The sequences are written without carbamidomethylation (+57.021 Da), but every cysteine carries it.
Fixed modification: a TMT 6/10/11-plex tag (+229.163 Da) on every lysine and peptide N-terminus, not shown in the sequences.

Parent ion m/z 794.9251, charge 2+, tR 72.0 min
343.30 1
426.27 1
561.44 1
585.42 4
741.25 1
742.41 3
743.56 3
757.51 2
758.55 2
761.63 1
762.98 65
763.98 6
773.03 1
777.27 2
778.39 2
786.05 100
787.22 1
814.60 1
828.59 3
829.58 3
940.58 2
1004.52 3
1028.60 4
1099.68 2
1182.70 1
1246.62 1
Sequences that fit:
#1 LM(+15.99)APGCEPLTVR | 0.90
Monoisotopic mass: 1587.8316 Da; Mass error: +2.6 ppm; Share of listed intensity explained: 52%; Bonds covered: 3 of 11; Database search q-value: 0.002; Neutral mass: 1587.836 Da
Fragment matches:
343.30 1 b(1)
426.27 1 ?
561.44 1 ?
585.42 4 y(5)
741.25 1 ?
742.41 3 ?
743.56 3 ?
757.51 2 ?
758.55 2 ?
761.63 1 ?
762.98 65 ?
763.98 6 ?
773.03 1 ?
777.27 2 ?
778.39 2 ?
786.05 100 p-H2O++
787.22 1 ?
814.60 1 ?
828.59 3 ?
829.58 3 ?
940.58 2 ?
1004.52 3 b(7)
1028.60 4 y(9)
1099.68 2 ?
1182.70 1 ?
1246.62 1 ?

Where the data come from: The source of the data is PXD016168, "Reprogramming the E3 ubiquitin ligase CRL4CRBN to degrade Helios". The sample under study is from Homo sapiens. The sample: run type: fraction series; strain: Jurkat; material: cells; health: T-cell acute lymphoblastic leukemia cell line; time: 4 hours; tmt channels: vehicle (DMSO) x3, ALV1 1 µM, ALV2 1 µM; fraction: 11. Proteins were digested with trypsin. The mass spectrometer used was Orbitrap Fusion Lumos, with CID as the fragmentation method. Fragment tolerance: 0.5 m/z.